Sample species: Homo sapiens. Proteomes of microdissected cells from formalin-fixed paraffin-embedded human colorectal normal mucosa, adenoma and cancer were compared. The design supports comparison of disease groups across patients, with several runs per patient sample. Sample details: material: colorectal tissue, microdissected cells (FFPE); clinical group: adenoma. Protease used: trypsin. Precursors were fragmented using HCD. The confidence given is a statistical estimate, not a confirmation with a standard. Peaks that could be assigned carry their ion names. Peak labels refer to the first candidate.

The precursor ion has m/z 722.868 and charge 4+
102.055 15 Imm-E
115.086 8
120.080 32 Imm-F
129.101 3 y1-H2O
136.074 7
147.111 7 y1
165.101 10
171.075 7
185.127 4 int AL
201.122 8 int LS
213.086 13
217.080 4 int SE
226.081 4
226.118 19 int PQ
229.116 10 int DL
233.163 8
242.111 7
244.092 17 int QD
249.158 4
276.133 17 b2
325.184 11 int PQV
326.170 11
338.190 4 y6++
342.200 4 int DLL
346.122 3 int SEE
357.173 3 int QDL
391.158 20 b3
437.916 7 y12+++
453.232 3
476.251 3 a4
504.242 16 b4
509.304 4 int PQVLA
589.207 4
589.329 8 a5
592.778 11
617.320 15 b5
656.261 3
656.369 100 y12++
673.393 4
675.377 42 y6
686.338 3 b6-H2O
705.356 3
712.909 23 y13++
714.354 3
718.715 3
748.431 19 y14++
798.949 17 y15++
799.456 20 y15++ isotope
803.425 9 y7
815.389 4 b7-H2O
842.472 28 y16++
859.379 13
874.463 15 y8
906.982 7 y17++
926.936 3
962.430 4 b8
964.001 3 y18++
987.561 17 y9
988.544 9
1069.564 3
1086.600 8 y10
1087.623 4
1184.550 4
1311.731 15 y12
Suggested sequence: FQDLLSEENESTALPQVLAQPSTSRK [99%]
Intensity explained: 79% | Protein: Serine/threonine-protein kinase Chk2 (CHEK2, O96017) | Protein positions: 495-520 | Species: Homo sapiens | Neutral mass: 2887.443 Da